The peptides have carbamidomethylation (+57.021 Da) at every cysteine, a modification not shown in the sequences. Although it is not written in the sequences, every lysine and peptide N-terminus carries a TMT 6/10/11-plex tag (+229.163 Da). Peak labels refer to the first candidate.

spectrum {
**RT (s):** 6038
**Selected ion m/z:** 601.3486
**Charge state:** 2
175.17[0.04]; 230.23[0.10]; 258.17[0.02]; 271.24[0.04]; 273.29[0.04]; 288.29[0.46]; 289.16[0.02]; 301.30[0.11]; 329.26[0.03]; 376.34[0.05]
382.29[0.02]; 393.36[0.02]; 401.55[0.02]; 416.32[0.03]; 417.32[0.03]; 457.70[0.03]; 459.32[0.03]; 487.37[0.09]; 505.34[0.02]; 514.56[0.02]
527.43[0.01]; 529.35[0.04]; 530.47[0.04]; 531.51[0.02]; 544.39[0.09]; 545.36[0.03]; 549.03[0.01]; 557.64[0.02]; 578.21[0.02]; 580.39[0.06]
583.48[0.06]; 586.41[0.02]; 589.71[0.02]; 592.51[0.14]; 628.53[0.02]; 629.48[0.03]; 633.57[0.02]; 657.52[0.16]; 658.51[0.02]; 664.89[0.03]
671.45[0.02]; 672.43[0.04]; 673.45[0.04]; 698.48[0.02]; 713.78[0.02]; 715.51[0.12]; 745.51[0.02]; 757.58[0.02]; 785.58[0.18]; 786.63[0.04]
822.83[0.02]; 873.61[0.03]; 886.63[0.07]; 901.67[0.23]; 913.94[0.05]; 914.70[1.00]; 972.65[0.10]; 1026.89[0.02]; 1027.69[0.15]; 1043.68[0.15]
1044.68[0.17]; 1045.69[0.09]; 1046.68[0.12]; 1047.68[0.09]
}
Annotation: [(175.17, "y1"), (288.29, "y2"), (417.32, "y3"), (715.51, "y6"), (901.67, "y7"), (301.30, "b1"), (487.37, "b2"), (544.39, "b3"), (657.52, "b4"), (785.58, "b5"), (914.70, "b6"), (1027.69, "b7"), (271.24, "y2-NH3"), (459.32, "a2"), (629.48, "a4"), (886.63, "a6"), (592.51, "p-H2O(2+)"), (786.63, "b5 13C")]
Proposed sequence: AWGLQEIR
Confidence: very high, 99%
Modified residues: only the fixed ones
Monoisotopic mass: 1200.6818 Da
Mass error: +0.7 ppm
Backbone bonds with an ion: 7 of 7
Species: Homo sapiens
Precursor neutral mass: 1200.683 Da
Order taken from the database: none

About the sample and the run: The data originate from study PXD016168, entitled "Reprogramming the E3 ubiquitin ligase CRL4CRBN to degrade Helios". In terms of species, the sample is from Homo sapiens. Conditions of this sample: run type: fraction series; strain: Jurkat; material: cells; health: T-cell acute lymphoblastic leukemia cell line; time: 4 hours; tmt channels: vehicle (DMSO) x3, ALV1 1 µM, ALV2 1 µM; fraction: 19. Cleavage enzyme: trypsin. These are CID spectra acquired on Orbitrap Fusion Lumos. Fragment masses are of low resolution, good to about 0.5 m/z.